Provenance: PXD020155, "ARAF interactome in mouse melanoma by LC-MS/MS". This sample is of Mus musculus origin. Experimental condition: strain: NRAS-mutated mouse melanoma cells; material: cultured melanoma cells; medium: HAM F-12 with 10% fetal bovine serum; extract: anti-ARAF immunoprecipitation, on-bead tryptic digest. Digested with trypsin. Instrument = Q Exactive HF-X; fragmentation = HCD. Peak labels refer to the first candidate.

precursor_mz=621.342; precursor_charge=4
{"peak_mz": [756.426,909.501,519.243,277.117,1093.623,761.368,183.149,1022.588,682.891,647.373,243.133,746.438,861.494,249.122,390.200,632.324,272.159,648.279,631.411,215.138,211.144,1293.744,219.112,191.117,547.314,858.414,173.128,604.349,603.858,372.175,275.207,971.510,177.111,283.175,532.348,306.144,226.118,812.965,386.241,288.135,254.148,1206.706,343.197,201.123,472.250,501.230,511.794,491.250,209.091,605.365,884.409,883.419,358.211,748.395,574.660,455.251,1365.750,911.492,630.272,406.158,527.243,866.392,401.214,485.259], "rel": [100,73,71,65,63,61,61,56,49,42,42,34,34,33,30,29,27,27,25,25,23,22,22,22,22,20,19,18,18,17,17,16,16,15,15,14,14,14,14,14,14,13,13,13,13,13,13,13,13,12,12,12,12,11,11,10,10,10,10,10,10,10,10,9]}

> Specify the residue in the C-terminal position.
Residue: lysine (K).

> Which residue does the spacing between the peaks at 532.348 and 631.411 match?
The difference is 99.063, which corresponds to valine (V), residue mass 99.068.

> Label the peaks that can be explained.
173.128  int SL-CO
191.117  int FA-CO
201.123  int SL
211.144  y_5+++
215.138  int EI-CO
219.112  int FA
243.133  int EI
249.122  a_2+
254.148  int ASL-H2O
272.159  int ASL
275.207  y_2+
277.117  b_2+
288.135  int FAS-H2O
306.144  int FAS
343.197  int DVK
358.211  int PIF
372.175  int EIE
386.241  y_3-H2O+
390.200  b_3+
455.251  y_7++
485.259  int EIEI
491.250  a_4+
501.230  b_4-H2O+
511.794  y_8++
519.243  b_4+
532.348  y_4+
547.314  y_9++
574.660  y_15+++
603.858  y_10++
631.411  y_5+
632.324  b_5+
647.373  y_11++
682.891  y_12++
746.438  y_6+
756.426  y_13++
761.368  b_6+
812.965  y_14++
858.414  b_7+
861.494  y_15++
909.501  y_7+
971.510  b_8+
1022.588  y_8+
1093.623  y_9+
1206.706  y_10+
1293.744  y_11+

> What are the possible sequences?
FEIEIEPIFASLALYDVKEKK
How sure: 0.99

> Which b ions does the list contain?
b2, b3, b4, b5, b6, b7 and b8.

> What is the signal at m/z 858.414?
At m/z 858.414: b_7+, corresponding to the first 7 residues (FEIEIEP), charge 1+.